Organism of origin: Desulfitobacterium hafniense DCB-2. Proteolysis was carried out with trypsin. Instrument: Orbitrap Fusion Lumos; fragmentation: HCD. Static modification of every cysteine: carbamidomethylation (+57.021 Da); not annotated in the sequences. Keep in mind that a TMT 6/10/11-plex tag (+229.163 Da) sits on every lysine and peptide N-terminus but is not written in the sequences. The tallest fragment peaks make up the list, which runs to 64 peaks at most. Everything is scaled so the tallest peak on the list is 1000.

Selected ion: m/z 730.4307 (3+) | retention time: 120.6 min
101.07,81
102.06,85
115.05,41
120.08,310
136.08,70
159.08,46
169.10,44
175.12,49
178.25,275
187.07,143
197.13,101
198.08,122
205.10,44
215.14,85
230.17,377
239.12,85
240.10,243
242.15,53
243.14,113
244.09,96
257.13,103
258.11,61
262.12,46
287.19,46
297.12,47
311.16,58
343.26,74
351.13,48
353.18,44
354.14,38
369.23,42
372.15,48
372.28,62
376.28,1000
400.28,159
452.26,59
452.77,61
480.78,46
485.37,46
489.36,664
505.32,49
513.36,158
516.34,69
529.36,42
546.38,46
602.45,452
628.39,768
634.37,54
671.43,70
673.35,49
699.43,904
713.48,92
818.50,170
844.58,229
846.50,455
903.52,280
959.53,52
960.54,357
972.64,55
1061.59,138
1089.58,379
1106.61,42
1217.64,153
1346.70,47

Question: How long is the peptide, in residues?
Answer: The peptide has 16 residues.

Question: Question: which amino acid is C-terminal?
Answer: K, that is, lysine.

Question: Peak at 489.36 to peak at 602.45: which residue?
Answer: The gap is 113.09, which matches leucine or isoleucine (L/I), residue mass 113.08.

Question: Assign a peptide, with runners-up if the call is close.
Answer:
- GLLDAFGGEQQLELLK 0.99

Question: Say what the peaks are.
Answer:
| m/z | ion |
|---|---|
| 101.07 | imm(Q) |
| 102.06 | imm(E) |
| 115.05 | internal GG |
| 120.08 | imm(F) |
| 159.08 | internal DA-CO |
| 187.07 | internal DA |
| 205.10 | internal FG |
| 215.14 | internal LE-CO |
| 230.17 | cleaved tag |
| 240.10 | internal EQ-H2O |
| 242.15 | internal QL |
| 243.14 | internal LE |
| 244.09 | internal GGE |
| 257.13 | internal QQ |
| 258.11 | internal EQ |
| 262.12 | internal FGG |
| 287.19 | b1 |
| 372.15 | internal GGEQ |
| 372.28 | a2 |
| 376.28 | y1 |
| 400.28 | b2 |
| 485.37 | a3 |
| 489.36 | y2 |
| 513.36 | b3 |
| 602.45 | y3 |
| 628.39 | b4 |
| 671.43 | a5 |
| 699.43 | b5 |
| 713.48 | y4-H2O |
| 818.50 | a6 |
| 844.58 | y5 |
| 846.50 | b6 |
| 903.52 | b7 |
| 960.54 | b8 |
| 972.64 | y6 |
| 1061.59 | a9 |
| 1089.58 | b9 |
| 1217.64 | b10 |

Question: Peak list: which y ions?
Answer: y1, y2, y3, y5 and y6.

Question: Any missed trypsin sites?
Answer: Zero missed sites.

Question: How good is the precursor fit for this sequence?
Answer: Since the calculated m/z is 730.4242, the error works out to +8.8 ppm.